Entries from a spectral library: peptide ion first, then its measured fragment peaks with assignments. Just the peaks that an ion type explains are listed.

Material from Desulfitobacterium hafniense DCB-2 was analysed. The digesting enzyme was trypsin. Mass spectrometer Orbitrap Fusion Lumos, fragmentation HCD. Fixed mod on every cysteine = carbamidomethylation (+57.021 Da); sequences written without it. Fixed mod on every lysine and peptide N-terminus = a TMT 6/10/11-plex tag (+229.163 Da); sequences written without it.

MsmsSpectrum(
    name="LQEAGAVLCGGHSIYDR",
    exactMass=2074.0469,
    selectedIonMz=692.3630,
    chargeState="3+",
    mass=[110.072, 133.044, 136.077, 175.120, 195.089, 230.172, 290.148, 339.144, 343.258, 395.700, 412.143, 453.214, 471.318, 532.737, 566.298, 572.366, 600.361, 653.331, 671.399, 728.421, 771.463, 790.390, 799.458, 847.412, 870.531, 898.527, 904.435, 1011.611, 1047.446, 1064.466, 1177.550],
    abundance=[0.25, 0.08, 0.04, 0.35, 0.04, 0.18, 0.04, 0.05, 0.12, 0.05, 0.04, 0.09, 0.16, 0.07, 0.09, 0.06, 0.31, 0.27, 0.16, 0.80, 0.24, 0.08, 1.00, 0.07, 0.08, 0.44, 0.35, 0.11, 0.06, 0.44, 0.23],
    assignment=["imm(H)", "imm(C(cam))", "imm(Y)", "y1", "int GH", "intact tag", "y2", "int GGHS", "b1", "y6(2+)", "int CGGH", "y3", "b2", "y9(2+)", "y4", "a3", "b3", "y5", "b4", "b5", "a6", "y6", "b6", "y7", "a7", "b7", "y8", "b8", "y9-17", "y9", "y10"]
)
Assignment confidence: 99%

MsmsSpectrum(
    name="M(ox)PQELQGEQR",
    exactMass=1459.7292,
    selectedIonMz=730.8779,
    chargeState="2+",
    mass=[175.120, 230.172, 286.153, 303.180, 355.164, 377.209, 489.246, 538.323, 617.305, 667.367, 698.879, 780.451, 859.433, 908.510, 965.534, 1067.519, 1084.546, 1094.578],
    abundance=[0.14, 0.37, 0.06, 0.23, 0.10, 0.10, 0.05, 0.04, 0.04, 0.16, 1.00, 0.07, 0.06, 0.07, 0.04, 0.05, 0.62, 0.09],
    assignment=["y1", "intact tag", "y2-17", "y2", "int PQE", "b1", "y4", "b3-64", "y5", "b4-64", "precursor-64(2+)", "b5-64", "y7", "b6-64", "b7-64", "y9-17", "y9", "b8-64"]
)
Assignment confidence: 99%

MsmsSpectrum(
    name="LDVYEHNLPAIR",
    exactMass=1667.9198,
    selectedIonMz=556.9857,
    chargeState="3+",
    mass=[102.056, 110.072, 136.077, 158.094, 169.099, 175.121, 230.172, 252.111, 267.111, 271.179, 343.258, 439.270, 456.297, 458.286, 493.766, 529.360, 550.787, 569.382, 666.399, 683.425, 692.424, 720.419, 820.484, 821.473, 849.462],
    abundance=[0.10, 1.00, 0.53, 0.12, 0.13, 0.47, 0.39, 0.11, 0.07, 0.10, 0.12, 0.19, 0.62, 0.76, 0.20, 0.10, 0.14, 0.26, 0.07, 0.50, 0.12, 0.39, 0.12, 0.18, 0.68],
    assignment=["imm(E)", "imm(H)", "imm(Y)", "y1-17", "int PA", "y1", "intact tag", "int HN", "int EH", "y2-17", "b1", "y4-17", "y4", "b2", "b6(2+)", "a3", "b7(2+)", "y5", "y6-17", "y6", "a4", "b4", "y7", "a5", "b5"]
)
Assignment confidence: 99%

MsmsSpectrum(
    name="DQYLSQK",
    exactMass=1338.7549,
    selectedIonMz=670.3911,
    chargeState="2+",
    mass=[230.172, 345.200, 376.279, 445.264, 473.259, 591.371, 608.329, 636.325, 661.878, 704.456, 749.408],
    abundance=[1.00, 0.35, 0.44, 0.14, 0.25, 0.26, 0.16, 0.29, 0.10, 0.16, 0.21],
    assignment=["intact tag", "b1", "y1", "a2", "b2", "y3", "a3", "b3", "precursor-17(2+)", "y4", "b4"]
)
Assignment confidence: 95%

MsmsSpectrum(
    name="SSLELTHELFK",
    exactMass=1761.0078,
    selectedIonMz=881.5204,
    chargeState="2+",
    mass=[110.072, 230.172, 239.116, 249.100, 267.111, 289.210, 317.205, 368.160, 376.243, 376.280, 404.238, 489.328, 517.323, 523.349, 618.373, 636.434, 646.367, 731.456, 759.452, 765.477, 842.489, 860.500, 902.536, 903.540, 997.559, 998.562, 1003.585, 1126.605],
    abundance=[0.29, 1.00, 0.09, 0.08, 0.14, 0.14, 0.24, 0.09, 0.12, 0.37, 0.35, 0.18, 0.25, 0.39, 0.13, 0.36, 0.80, 0.09, 0.42, 0.31, 0.22, 0.46, 0.26, 0.28, 0.14, 0.17, 0.17, 0.21],
    assignment=["imm(H)", "intact tag", "int TH", "int HE-18", "int HE", "a1", "b1", "int THE", "a2", "y1", "b2", "a3", "b3", "y2", "a4", "y3", "b4", "a5", "b5", "y4", "b6-18", "b6", "y5", "y5 isotope", "b7", "b7 isotope", "y6", "b8"]
)
Assignment confidence: 99%